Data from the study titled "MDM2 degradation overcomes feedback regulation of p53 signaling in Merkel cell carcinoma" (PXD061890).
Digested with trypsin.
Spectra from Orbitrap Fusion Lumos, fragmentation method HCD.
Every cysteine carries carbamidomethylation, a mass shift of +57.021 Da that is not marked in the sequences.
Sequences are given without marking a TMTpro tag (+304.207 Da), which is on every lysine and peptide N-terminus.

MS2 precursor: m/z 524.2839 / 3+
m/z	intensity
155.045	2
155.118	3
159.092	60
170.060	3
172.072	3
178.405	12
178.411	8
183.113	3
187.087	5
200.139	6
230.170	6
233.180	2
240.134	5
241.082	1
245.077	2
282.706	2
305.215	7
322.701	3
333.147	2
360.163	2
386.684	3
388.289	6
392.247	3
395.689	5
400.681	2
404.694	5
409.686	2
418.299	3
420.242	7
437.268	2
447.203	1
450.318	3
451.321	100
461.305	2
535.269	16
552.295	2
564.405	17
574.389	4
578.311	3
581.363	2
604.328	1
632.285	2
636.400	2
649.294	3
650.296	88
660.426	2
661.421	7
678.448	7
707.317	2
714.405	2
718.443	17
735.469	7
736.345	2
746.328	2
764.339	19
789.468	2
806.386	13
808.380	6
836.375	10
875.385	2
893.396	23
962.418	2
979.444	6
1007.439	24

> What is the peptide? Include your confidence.
DDDWGNIK (confidence 99%)

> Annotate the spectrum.
159.092 is Imm-W, 172.072 is int. GN, 282.706 is y2^2, 305.215 is whole tag, 392.247 is a1, 420.242 is b1, 451.321 is y1, 535.269 is b2, 564.405 is y2, 632.285 is b3-H2O, 650.296 is b3, 661.421 is y3-NH3, 678.448 is y3, 718.443 is y4-NH3, 735.469 is y4, 808.380 is a4, 836.375 is b4, 875.385 is b5-H2O, 893.396 is b5, 979.444 is a6, 1007.439 is b6

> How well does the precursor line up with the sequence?
The calculated m/z comes out at 524.2834, for an error of +0.9 ppm.

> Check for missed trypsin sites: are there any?
The peptide contains none.